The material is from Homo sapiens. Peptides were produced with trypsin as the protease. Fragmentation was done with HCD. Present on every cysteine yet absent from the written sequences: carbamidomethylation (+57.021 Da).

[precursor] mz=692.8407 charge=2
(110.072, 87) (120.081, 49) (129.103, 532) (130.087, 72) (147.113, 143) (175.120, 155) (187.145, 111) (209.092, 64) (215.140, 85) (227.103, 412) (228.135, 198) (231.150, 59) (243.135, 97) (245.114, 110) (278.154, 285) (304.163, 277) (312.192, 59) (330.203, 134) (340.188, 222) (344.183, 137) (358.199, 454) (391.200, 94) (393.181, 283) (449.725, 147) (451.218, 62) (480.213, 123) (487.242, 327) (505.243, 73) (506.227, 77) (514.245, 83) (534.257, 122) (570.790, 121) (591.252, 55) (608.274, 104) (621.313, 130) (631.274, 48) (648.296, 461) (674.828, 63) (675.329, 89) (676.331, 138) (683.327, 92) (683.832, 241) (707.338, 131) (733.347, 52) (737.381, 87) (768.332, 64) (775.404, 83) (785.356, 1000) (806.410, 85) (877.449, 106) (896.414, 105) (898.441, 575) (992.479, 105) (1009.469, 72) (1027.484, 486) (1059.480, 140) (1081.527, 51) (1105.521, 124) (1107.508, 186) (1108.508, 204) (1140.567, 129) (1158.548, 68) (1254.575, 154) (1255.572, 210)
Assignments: H immonium (110.072), y1 (175.120), int. TL-CO (187.145), int. TL (215.140), b2-H2O (227.103), int. LE (243.135), b2 (245.114), y2 (304.163), a3 (330.203), b3-H2O (340.188), int. TLE (344.183), b3 (358.199), y6^2+ (393.181), y7^2+ (449.725), b4 (487.242), y8-H2O^2+ (505.243), y8^2+ (514.245), y4 (534.257), y9^2+ (570.790), y10^2+ (621.313), y5-NH3 (631.274), y5 (648.296), p-H2O^2+ (683.832), b6 (737.381), y6-NH3 (768.332), y6 (785.356), y7 (898.441), y8-H2O (1009.469), y8 (1027.484), b9 (1081.527), y9 (1140.567)
Matches:
  [Acetyl]-TTLEIHNTEER (very strong, 99%)
Modifications: acetylation on the N-terminus | Calculated mass: 1383.6630 Da | Precursor error: +2.8 ppm | Explained intensity: 62% | Backbone bonds with an ion: 9 of 10 | Taxon: Homo sapiens | Neutral mass: 1383.667 Da | Residues whose order the peaks leave open: T8-E9